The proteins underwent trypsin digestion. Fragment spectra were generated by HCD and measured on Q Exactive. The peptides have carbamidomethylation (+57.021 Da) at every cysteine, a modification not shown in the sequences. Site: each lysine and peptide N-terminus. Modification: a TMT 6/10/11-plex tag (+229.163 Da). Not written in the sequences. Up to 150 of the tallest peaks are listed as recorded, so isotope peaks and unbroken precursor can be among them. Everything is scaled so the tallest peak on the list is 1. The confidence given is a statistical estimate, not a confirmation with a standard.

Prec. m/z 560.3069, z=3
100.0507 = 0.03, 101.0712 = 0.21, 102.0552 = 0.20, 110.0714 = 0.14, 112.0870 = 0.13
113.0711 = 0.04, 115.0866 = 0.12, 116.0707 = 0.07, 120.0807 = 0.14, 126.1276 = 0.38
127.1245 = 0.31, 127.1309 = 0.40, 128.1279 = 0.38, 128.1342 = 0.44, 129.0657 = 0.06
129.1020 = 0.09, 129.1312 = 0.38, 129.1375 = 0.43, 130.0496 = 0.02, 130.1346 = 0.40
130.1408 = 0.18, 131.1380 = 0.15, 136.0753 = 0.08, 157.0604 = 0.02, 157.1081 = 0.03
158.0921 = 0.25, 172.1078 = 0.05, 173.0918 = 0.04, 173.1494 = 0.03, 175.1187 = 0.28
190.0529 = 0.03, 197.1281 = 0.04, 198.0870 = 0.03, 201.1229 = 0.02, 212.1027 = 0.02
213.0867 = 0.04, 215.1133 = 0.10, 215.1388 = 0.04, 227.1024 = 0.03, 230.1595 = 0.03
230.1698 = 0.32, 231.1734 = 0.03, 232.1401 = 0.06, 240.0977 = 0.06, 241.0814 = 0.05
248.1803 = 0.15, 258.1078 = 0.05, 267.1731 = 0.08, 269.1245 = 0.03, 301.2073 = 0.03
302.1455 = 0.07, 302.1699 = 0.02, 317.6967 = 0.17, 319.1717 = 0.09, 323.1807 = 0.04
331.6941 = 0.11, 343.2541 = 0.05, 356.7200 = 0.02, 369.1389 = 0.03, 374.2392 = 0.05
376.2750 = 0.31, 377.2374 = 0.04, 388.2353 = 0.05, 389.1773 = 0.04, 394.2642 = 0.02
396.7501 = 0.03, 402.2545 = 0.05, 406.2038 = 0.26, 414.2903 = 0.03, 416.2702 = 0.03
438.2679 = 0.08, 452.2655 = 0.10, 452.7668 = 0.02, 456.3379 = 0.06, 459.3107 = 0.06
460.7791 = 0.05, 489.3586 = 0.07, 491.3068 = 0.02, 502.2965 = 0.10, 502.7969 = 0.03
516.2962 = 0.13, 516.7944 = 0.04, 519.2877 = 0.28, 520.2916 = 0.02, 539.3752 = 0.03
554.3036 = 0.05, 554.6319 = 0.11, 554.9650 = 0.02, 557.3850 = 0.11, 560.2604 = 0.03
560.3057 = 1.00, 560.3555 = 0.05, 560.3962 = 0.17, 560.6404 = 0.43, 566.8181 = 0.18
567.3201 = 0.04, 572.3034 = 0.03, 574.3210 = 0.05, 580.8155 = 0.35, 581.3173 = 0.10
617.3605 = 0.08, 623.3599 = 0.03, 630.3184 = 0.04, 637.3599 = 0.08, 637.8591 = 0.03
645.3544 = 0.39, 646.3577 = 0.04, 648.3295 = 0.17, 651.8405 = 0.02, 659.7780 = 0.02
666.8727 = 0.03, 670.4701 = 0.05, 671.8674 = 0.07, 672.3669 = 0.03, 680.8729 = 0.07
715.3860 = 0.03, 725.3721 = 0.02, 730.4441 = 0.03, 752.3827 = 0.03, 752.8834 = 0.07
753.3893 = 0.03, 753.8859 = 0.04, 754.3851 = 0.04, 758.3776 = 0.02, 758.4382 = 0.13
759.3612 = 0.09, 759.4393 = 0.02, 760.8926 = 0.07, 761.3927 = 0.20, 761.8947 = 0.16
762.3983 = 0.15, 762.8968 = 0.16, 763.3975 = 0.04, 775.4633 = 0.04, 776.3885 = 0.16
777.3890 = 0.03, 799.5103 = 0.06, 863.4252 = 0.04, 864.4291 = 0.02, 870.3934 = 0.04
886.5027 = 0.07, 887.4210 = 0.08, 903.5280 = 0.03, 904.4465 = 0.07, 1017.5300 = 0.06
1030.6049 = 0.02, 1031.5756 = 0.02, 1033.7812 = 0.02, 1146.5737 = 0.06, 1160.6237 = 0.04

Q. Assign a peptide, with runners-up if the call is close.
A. FREIQQELSSGR
Match probability: 99%
Lower-ranked matches: none found

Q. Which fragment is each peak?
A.
- parent+++, 560.31
- reporter, 128.13
- parent+++ iso1, 560.64
- reporter, 129.14
- reporter, 127.13
- reporter, 130.13
- b3-NH3, 645.35
- reporter, 126.13
- reporter, 128.13
- reporter, 129.13
- b7++, 580.82
- intact tag, 230.17
- reporter, 127.12
- y5, 519.29
- y1, 175.12
- y4, 406.20
- y1-NH3, 158.09
- Q immonium, 101.07
- E immonium, 102.06
- reporter, 130.14
- y6, 648.33
- y7, 776.39
- reporter, 131.14
- F immonium, 120.08
- b6++, 516.30
- b4-NH3, 758.44
- R-NH3 immonium, 112.09
- b3++, 331.69
- parent-NH3+++, 554.63
- b5++, 452.27
- b7++ iso1, 581.32
- y2-NH3, 215.11
- y3, 319.17
- y7-NH3, 759.36
- y8-NH3, 887.42
- b2++, 267.17
- b8++, 637.36
- b9-H2O++, 671.87
- y8, 904.45
- y3-NH3, 302.15
- b9++, 680.87
- b5-NH3, 886.50
- internal QE-H2O, 240.10
- y9, 1017.53
- y2, 232.14
- y10, 1146.57
- parent-H2O+++, 554.30
- internal QE, 258.11
- b4++, 388.24
- y6-H2O, 630.32
- b1, 377.24
- b3-NH3 iso1, 646.36
- b3-NH3++, 323.18
- y4-NH3, 389.18
- b6++ iso1, 516.79
- b4, 775.46
- b7, 1160.62
- b5, 903.53
- b8++ iso1, 637.86
- y7 iso1, 777.39
- b10-H2O++, 715.39
- b7-NH3++, 572.30
- intact tag iso1, 231.17
- y1-H2O, 157.11
- b9-H2O++ iso1, 672.37
- y5 iso1, 520.29
- internal LS, 201.12
- b4-NH3 iso1, 759.44
- b6, 1031.58
- parent-NH3+++ iso1, 554.97
- y7-H2O, 758.38
- y11++, 651.84
- b5++ iso1, 452.77